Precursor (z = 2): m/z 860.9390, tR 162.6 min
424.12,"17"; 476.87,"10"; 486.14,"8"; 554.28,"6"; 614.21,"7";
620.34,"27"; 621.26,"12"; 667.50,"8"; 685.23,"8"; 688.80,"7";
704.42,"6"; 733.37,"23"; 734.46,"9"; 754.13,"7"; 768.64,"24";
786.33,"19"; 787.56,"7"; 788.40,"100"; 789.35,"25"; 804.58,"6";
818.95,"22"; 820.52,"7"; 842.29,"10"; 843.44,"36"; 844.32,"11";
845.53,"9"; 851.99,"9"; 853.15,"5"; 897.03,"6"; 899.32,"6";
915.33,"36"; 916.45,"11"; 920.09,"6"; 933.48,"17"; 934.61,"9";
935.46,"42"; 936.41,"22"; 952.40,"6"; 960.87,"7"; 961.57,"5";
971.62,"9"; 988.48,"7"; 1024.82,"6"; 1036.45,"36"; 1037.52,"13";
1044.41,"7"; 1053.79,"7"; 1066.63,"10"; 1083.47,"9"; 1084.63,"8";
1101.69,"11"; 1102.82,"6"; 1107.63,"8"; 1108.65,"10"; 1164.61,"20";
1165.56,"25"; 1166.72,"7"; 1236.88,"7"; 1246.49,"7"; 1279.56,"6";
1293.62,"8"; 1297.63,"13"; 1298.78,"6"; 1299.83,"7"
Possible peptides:
  VDITGAGATFPAPVYNK | fairly confident, 90%
Mods: none
Theoretical neutral mass: 1719.8832 Da
Precursor mass error: -11.5 ppm
Matched intensity: 56%
Measured neutral mass: 1719.863 Da
Peptide ends: one end was not made by the enzyme
Residues whose order the peaks leave open: V1-G5, P11-A12, P13-V14, Y15-K17
Assignments: 424.12 y3; 620.34 y5; 788.40 y7; 935.46 y8; 1036.45 y9; 1107.63 y10; 554.28 y10++; 1164.61 y11; 486.14 b5; 614.21 b7; 685.23 b8; 786.33 b9; 933.48 b10; 1297.63 b14; 915.33 b10-H2O; 1083.47 b12-H2O; 1279.56 b14-H2O; 851.99 prec-H2O++; 621.26 y5 isotope; 789.35 y7 isotope; 916.45 b10-H2O isotope; 934.61 b10 isotope; 936.41 y8 isotope; 1037.52 y9 isotope; 1298.78 b14 isotope

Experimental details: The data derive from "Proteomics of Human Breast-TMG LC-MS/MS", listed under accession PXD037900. The sample: organism: Homo sapiens; material: decellularized breast tissue extracellular matrix; method: nanoLC-MS/MS, LTQ-Orbitrap Elite. Protease for the digest: trypsin. Note that fragmentation was by CID. MS2 resolution: low (0.5 m/z tolerance).